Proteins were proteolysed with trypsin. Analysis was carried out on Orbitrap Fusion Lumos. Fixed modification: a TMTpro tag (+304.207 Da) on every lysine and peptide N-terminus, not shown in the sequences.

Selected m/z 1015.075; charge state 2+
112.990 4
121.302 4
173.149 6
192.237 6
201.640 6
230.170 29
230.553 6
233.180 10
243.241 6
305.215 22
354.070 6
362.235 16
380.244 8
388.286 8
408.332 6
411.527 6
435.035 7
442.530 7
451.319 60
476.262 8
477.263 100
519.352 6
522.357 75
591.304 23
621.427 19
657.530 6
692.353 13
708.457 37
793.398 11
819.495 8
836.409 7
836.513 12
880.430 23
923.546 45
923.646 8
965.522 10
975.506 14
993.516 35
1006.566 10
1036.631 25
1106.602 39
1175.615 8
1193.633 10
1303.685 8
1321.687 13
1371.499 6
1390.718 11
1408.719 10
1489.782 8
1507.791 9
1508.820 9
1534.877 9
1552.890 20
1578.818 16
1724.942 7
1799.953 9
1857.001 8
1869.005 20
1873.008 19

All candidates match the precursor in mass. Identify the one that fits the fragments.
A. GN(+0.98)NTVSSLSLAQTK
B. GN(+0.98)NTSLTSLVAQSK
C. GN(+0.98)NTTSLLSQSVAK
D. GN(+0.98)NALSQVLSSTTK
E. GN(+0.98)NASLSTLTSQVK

Which one? C, GN(+0.98)NTTSLLSQSVAK. Matching b and y ions: 7 for A, 11 for B, 21 for C, 6 for D and 6 for E.

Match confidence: 99%
Fragment ions: 477.26 b2 | 522.36 y2 | 451.32 y1 | 923.55 y6 | 1106.60 b8 | 708.46 y4 | 993.52 b7 | 1036.63 y7 | 591.30 b3 | 880.43 b6 | 305.22 whole tag | 1552.89 y12 | 621.43 y3 | 1578.82 b13 | 362.24 b1 | 975.51 b7-H2O | 1321.69 b10 | 692.35 b4 | 836.51 y5 | 793.40 b5 | 1390.72 b11-H2O | 1193.63 b9 | 1408.72 b11 | 1006.57 precursor-NH3 2+ | 965.52 a7 | 1534.88 y12-H2O | 1507.79 b12 | 1303.69 b10-H2O | 1489.78 b12-H2O | 819.50 y5-NH3 | 1175.62 b9-H2O